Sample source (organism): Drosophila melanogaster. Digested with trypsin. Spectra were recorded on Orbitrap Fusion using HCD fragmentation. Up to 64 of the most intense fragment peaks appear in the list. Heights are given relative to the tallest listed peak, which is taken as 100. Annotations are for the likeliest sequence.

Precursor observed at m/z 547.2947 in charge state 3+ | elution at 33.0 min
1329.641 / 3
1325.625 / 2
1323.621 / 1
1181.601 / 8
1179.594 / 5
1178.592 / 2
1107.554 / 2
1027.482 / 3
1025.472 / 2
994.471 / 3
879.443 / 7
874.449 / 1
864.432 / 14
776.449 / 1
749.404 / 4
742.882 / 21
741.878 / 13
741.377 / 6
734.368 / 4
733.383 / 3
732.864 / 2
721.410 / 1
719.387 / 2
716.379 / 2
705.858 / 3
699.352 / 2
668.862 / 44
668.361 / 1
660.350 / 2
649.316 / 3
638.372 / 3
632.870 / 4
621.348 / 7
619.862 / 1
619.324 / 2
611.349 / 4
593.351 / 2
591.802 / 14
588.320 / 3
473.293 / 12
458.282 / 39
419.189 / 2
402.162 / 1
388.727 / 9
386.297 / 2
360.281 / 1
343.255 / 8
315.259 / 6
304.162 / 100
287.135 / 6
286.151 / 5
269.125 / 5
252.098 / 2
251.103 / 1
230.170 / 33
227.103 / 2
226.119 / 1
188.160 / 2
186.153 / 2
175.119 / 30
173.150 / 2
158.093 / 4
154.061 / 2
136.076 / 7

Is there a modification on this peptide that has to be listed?
Modified: yes (a TMT 6/10/11-plex tag on the N-terminus and a TMT 6/10/11-plex tag on K6).

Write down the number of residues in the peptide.
The peptide is 9 residues long.

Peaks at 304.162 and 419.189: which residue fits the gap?
That is a gap of 115.027, so it matches aspartate (D) (residue mass 115.027).

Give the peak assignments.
{"y1 +R": 175.12, "y2 +E": 304.16, "y3 +D": 419.19, "y4 +K(tmt)": 776.45, "y4(2+)": 388.73, "y7(2+) +YQD": 591.80, "y8(2+) +D": 649.32, "b1 +(tmt)-L": 343.26, "b2 +D": 458.28, "b3 +Y": 621.35, "b4 +Q": 749.40, "b5 +D": 864.43, "b6(2+) +K(tmt)": 611.35, "b7(2+) +D": 668.86, "b8(2+) +E": 733.38, "y1-NH3": 158.09, "y2-H2O": 286.15, "y2-NH3": 287.14, "y3-NH3": 402.16, "y5-NH3": 874.45, "b7-NH3(2+)": 660.35, "a1": 315.26, "a3": 593.35, "a4": 721.41, "internal DK(tmt)": 473.29, "internal DK(tmt)D": 588.32, "internal QDK(tmt)D": 716.38, "immonium Y": 136.08, "intact tag": 230.17}

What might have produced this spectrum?
(tmt)-LDYQDK(tmt)DER - high

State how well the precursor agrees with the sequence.
+0.2 ppm, based on a calculated m/z of 547.2946.

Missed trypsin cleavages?
1 left uncut: after K6.

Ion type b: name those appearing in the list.
b1, b2, b3, b4, b5, b6, b7 and b8.

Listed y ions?
y1, y2, y3, y4, y7 and y8.